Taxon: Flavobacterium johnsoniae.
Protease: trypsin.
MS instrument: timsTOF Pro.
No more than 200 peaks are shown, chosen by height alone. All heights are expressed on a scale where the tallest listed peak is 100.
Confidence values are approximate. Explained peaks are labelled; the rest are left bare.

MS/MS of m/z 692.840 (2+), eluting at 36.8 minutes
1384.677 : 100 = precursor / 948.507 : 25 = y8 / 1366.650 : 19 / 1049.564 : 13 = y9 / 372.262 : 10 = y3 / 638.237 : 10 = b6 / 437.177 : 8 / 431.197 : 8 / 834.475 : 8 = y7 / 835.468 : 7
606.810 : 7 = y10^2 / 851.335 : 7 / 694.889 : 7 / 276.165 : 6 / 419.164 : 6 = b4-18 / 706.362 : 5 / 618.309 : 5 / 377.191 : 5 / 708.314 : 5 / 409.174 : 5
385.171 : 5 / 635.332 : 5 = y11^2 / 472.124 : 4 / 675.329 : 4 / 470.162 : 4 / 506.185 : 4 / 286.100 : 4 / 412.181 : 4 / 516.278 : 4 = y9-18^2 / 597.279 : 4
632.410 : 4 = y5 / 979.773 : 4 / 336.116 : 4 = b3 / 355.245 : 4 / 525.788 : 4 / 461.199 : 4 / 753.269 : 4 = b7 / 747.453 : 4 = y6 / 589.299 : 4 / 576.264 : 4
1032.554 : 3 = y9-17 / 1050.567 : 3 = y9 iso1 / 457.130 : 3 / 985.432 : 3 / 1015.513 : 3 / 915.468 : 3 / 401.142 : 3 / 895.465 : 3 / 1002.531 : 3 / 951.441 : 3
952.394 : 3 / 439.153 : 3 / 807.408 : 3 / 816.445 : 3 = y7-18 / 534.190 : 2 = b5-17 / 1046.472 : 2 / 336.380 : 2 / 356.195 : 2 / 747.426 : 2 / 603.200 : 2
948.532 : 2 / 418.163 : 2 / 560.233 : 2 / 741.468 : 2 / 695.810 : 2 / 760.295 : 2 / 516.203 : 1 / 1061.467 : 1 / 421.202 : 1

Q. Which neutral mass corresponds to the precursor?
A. M = (m/z − 1.00728) × 2 = 1383.665 Da.

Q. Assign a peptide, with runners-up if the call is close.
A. DGYTNSDIFKPK - almost certain, 99%

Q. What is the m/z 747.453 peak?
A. m/z 747.453 is identified as y6, representing the last 6 residues (DIFKPK), charge 1+.

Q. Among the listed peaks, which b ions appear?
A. b3, b6 and b7.

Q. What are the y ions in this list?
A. y3, y5, y6, y7, y8, y9, y10 and y11.

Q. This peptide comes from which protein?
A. Uncharacterized protein (BKM63_07670, A0A1J7BVU3), residues 145 to 156 (not unique: other genes encoding it, 1).